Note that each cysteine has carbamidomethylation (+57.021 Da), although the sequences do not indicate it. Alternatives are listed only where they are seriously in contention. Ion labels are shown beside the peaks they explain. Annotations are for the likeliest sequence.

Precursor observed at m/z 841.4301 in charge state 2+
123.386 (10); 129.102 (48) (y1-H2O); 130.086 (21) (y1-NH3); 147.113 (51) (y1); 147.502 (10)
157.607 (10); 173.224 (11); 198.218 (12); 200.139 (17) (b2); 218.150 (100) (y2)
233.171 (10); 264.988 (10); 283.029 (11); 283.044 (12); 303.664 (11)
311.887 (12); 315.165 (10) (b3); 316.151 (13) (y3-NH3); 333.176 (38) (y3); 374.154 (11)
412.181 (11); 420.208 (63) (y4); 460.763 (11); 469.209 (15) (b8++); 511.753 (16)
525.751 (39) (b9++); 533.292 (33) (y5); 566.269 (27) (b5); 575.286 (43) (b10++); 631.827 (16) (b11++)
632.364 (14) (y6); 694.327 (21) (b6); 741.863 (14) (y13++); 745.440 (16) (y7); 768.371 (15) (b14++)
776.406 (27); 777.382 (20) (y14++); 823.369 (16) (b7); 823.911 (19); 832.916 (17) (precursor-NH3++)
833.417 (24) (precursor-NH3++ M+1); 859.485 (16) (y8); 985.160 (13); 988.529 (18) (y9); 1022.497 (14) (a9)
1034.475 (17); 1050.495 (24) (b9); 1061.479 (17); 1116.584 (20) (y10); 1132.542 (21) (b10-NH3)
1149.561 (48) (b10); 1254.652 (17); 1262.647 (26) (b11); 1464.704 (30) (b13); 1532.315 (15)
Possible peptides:
- KADNHQENLVLSDAK (confident, 99%)
Formula: C70H116N22O26 | Monoisotopic mass: 1680.8431 Da | Matched intensity: 76% | Bond coverage: 13 of 14 | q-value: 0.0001 | Stretches of unproven order: N4-H5

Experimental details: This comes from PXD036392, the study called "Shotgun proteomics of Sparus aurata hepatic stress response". Sampled organism(s): Sparus aurata. Liver proteins extracted in urea/thiourea/CHAPS, cleaned up, SP3 digestion with Trypsin/LysC; 500 ng peptides on nanoLC (50 cm C18 EASY-Spray) coupled to Q Exactive, positive-mode DDA top-10 HCD, label-free. The sample: material: liver; trial: hypoxia; time: 48 h. Protein cleavage by trypsin. Recorded on Q Exactive.